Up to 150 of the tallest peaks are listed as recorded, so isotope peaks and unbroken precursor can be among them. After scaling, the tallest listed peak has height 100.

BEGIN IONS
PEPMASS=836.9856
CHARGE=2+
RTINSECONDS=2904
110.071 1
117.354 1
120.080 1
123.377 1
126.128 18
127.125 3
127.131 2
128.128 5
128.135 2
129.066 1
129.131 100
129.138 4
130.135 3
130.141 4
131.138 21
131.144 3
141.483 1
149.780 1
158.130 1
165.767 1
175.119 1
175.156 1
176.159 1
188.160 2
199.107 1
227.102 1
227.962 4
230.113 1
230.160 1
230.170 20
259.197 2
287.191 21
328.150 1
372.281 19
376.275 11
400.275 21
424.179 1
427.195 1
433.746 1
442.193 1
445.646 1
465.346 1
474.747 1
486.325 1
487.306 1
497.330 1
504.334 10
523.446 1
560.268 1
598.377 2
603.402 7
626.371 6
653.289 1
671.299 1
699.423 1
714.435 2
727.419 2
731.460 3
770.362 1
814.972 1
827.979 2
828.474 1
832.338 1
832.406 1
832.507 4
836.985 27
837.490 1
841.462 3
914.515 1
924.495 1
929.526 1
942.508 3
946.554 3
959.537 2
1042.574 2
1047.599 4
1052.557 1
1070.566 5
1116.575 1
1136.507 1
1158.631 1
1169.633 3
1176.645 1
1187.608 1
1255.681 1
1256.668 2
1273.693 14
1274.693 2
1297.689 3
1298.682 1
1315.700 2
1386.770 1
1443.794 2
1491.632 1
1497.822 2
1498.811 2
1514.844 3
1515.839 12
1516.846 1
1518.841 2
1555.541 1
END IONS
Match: (+229.16)-GLPETNTQVQK(+229.16)
Probability: 0.99
Not ruled out: none found
Modifications: a TMT 6/10/11-plex tag on the N-terminus and a TMT 6/10/11-plex tag on K11
Elemental formula: C67[13C]8H127N17[15N]2O23
Monoisotopic mass: 1671.9561 Da
Precursor error: +0.3 ppm
Bond coverage: 10 of 10
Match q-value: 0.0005
Measured neutral mass: 1671.957 Da
Termini: one end was not made by the enzyme
Fragment ions:
* 126.13 = reporter ion
* 127.13 = reporter ion
* 127.13 = reporter ion
* 128.13 = reporter ion
* 128.14 = reporter ion
* 129.13 = reporter ion
* 129.14 = reporter ion
* 130.14 = reporter ion
* 130.14 = reporter ion
* 131.14 = reporter ion
* 131.14 = reporter ion
* 199.11 = internal PE-CO
* 227.10 = internal PE
* 230.11 = internal TQ
* 230.17 = whole tag
* 259.20 = a1
* 287.19 = b1
* 328.15 = internal PET
* 372.28 = a2
* 376.28 = y1
* 400.28 = b2
* 442.19 = internal PETN
* 486.33 = y2-H2O
* 487.31 = y2-NH3
* 497.33 = b3
* 504.33 = y2
* 598.38 = a4
* 603.40 = y3
* 626.37 = b4
* 671.30 = internal PETNTQ
* 699.42 = a5
* 714.44 = y4-NH3
* 727.42 = b5
* 731.46 = y4
* 827.98 = parent-H2O^2
* 828.47 = parent-H2O^2 iso1
* 832.51 = y5
* 836.99 = parent^2
* 837.49 = parent^2 iso1
* 841.46 = b6
* 914.52 = a7
* 924.50 = b7-H2O
* 929.53 = y6-NH3
* 942.51 = b7
* 946.55 = y6
* 1042.57 = a8
* 1047.60 = y7
* 1052.56 = b8-H2O
* 1070.57 = b8
* 1158.63 = y8-H2O
* 1169.63 = b9
* 1176.65 = y8
* 1255.68 = y9-H2O
* 1256.67 = y9-NH3
* 1273.69 = y9
* 1274.69 = y9 iso1
* 1297.69 = b10
* 1298.68 = b10 iso1
* 1386.77 = y10

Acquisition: organism=Drosophila melanogaster. Conditions of this sample: material: embryos; time: 18-24 h after egg laying; extract: anti-HA immunoprecipitation; mixed conditions: BRWD3-HA IP and Oregon-R control IP, 3 replicates each. Protease for the digest: trypsin. Data were collected with HCD fragmentation on Orbitrap Fusion.